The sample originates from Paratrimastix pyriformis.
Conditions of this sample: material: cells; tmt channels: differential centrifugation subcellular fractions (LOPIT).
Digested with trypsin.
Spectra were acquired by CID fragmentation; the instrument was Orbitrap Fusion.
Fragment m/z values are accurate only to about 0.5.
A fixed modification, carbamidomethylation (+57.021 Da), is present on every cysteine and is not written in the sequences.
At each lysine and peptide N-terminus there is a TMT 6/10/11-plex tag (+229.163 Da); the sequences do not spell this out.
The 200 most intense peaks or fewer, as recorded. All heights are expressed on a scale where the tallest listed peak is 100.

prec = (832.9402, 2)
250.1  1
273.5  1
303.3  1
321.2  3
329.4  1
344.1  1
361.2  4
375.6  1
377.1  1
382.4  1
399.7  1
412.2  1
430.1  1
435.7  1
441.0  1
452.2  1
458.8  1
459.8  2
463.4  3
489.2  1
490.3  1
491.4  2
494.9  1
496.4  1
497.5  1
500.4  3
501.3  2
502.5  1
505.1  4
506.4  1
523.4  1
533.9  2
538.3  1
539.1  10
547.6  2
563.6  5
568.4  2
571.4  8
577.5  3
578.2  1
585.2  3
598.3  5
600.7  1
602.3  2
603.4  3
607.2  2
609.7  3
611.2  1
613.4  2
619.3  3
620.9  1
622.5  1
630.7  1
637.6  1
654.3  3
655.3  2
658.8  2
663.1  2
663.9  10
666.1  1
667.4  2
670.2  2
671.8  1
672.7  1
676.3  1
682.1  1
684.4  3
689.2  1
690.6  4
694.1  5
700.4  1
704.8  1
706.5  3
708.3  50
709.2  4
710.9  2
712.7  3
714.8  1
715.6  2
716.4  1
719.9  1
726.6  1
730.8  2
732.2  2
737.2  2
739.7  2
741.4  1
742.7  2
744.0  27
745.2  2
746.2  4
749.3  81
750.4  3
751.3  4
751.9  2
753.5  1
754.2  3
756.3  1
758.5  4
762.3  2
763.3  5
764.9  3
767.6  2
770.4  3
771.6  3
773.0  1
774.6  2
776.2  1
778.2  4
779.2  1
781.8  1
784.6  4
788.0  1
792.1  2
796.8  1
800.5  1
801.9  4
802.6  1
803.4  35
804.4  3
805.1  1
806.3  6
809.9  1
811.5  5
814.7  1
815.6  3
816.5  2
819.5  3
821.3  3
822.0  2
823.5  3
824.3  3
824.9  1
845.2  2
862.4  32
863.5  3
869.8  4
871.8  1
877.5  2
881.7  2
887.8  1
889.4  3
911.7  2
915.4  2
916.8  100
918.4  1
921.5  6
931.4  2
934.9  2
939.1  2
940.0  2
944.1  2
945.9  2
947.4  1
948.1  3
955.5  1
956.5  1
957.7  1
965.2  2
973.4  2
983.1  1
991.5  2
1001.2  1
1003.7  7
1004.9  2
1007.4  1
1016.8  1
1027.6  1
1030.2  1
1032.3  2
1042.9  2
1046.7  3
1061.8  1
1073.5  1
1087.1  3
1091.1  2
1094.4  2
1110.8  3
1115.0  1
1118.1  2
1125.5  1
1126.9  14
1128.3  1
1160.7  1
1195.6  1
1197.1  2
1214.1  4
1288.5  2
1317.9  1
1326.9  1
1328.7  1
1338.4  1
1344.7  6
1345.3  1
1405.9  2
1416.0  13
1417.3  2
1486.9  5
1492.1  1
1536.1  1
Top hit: FGANAILPISMAAC (prob. 0.99)
Calculated mass: 1663.8629 Da | Mass error: +1.8 ppm | Matched intensity: 41% | Bonds covered: 8 of 13 | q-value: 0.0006 | Protein's organism: Paratrimastix pyriformis | Cleavage: one end was not made by the enzyme
Peak annotations: 321.2 -> y3, 539.1 -> y5, 602.3 -> b4-NH3, 619.3 -> b4, 690.6 -> b5, 749.3 -> y7, 750.4 -> y7 isotope, 803.4 -> b6, 804.4 -> b6 isotope, 862.4 -> y8, 863.5 -> y8 isotope, 916.8 -> b7, 1046.7 -> y10, 1126.9 -> b9, 1416.0 -> b12, 1486.9 -> b13